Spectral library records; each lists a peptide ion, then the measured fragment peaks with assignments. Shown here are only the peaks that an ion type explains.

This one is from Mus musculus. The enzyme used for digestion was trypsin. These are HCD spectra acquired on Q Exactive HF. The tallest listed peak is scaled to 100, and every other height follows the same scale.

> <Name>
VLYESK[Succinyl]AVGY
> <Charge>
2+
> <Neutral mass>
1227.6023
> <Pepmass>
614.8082
129.102, 14.3 internal VG-CO
136.075, 75.8 imm. Y
143.117, 7.6 internal AV-CO
157.097, 4.8 internal VG
171.112, 4.8 internal AV
182.081, 100.0 y1
185.165, 34.6 a2
213.159, 20.3 b2
228.133, 5.6 internal AVG
239.102, 90.7 y2
277.154, 4.1 internal LY
293.111, 8.7 internal YE
298.138, 6.2 internal SK[Succinyl]-H2O
300.154, 4.7 internal K[Succinyl]A
316.148, 8.5 internal SK[Succinyl]
338.169, 3.5 y3
369.175, 6.3 internal SK[Succinyl]A-H2O
376.223, 3.8 b3
387.186, 10.6 internal SK[Succinyl]A
399.220, 6.4 internal K[Succinyl]AV
802.394, 4.3 b6-H2O
820.406, 3.6 b6
Certainty: probable, 90%

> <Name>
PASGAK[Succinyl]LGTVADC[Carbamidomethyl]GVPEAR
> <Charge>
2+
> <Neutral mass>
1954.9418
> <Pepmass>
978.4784
141.102, 23.6 a2
159.076, 4.7 internal AS
169.097, 29.2 b2
175.119, 24.5 y1
201.122, 4.1 internal TV
216.098, 6.0 internal ASG
227.101, 4.1 internal PE
238.118, 5.1 b3-H2O
246.156, 51.4 y2
256.128, 24.3 b3
287.134, 4.2 internal ASGA
295.140, 11.1 b4-H2O
300.155, 5.9 internal AK[Succinyl]
313.150, 18.4 b4
314.208, 5.5 internal K[Succinyl]L-CO
342.202, 6.1 internal K[Succinyl]L
356.192, 26.3 a5
357.175, 17.5 internal GAK[Succinyl]
366.174, 7.5 b5-H2O
384.187, 33.4 b5
444.211, 21.5 internal SGAK[Succinyl]
455.225, 14.8 y4-NH3
472.251, 100.0 y4
571.319, 5.1 y5
584.301, 8.3 a6
594.286, 18.7 b6-H2O
612.297, 33.6 b6
628.344, 11.5 y6
697.386, 10.7 a7
707.368, 8.1 b7-H2O
725.378, 11.8 b7
788.369, 45.4 y7
865.431, 6.0 b9-H2O
903.392, 11.4 y8
964.502, 4.4 b10-H2O
969.467, 5.2 p-H2O++
974.437, 34.1 y9
1073.509, 17.4 y10
1174.556, 13.9 y11
1231.573, 69.1 y12
1344.652, 34.5 y13
1572.757, 8.5 y14
Certainty: probable, 90%

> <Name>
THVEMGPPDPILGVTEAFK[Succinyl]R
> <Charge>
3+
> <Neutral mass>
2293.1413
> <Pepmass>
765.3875
102.055, 12.2 imm. E
110.072, 82.6 imm. H
120.081, 100.0 imm. F
175.119, 34.7 y1
239.113, 18.6 b2
310.140, 23.7 internal PPD
338.178, 10.7 b3
367.161, 8.0 internal GPPD
376.674, 8.9 b7++
467.222, 18.3 b4
482.712, 11.7 b9++
531.240, 22.4 b10++
550.299, 17.9 y3
598.263, 14.0 b5
621.337, 26.0 y4
655.285, 32.1 b6
750.379, 18.4 y5
851.423, 43.4 y6
950.503, 10.2 y7
964.418, 36.7 b9
1007.515, 47.5 y8
1120.588, 18.7 y9
1174.557, 13.0 b11
Certainty: probable, 90%

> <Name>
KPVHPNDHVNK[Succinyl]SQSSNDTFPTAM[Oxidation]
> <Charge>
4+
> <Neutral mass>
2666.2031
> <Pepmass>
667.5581
101.071, 7.3 imm. Q
110.071, 12.9 imm. H
120.081, 71.1 imm. F
166.053, 100.0 y1
171.112, 13.7 internal PT-CO
173.092, 19.8 y2-CH4SO
181.097, 26.4 internal PT-H2O
198.087, 4.5 internal SQ-H2O
199.107, 12.4 internal PT
202.082, 5.3 internal SN
216.097, 4.1 internal SQ
217.081, 3.9 internal DT
230.078, 4.8 internal ND
237.090, 47.5 y2
252.134, 16.3 internal PTA-H2O
270.144, 10.6 internal PTA
307.213, 10.7 b3-H2O
325.224, 7.6 b3
334.187, 4.1 internal PVH
338.137, 6.8 y3
371.192, 11.2 y4-CH4SO
417.178, 19.9 y4-H2O
435.190, 72.6 y4
444.272, 3.9 b4-H2O
462.282, 15.7 b4
512.769, 3.8 b9++
518.260, 4.3 y5-CH4SO
569.790, 8.5 b10++
582.260, 8.7 y5
675.334, 3.9 b11-NH3++
683.845, 11.9 b11++
718.357, 13.7 b12-H2O++
727.361, 11.3 b12++
782.385, 5.2 b13-H2O++
782.883, 6.3 b13-NH3++
788.399, 3.9 b7
791.392, 8.9 b13++
825.901, 5.4 b14-H2O++
826.400, 7.1 b14-NH3++
1024.537, 3.9 b9
1034.470, 4.1 b18-H2O++
Certainty: probable, 90%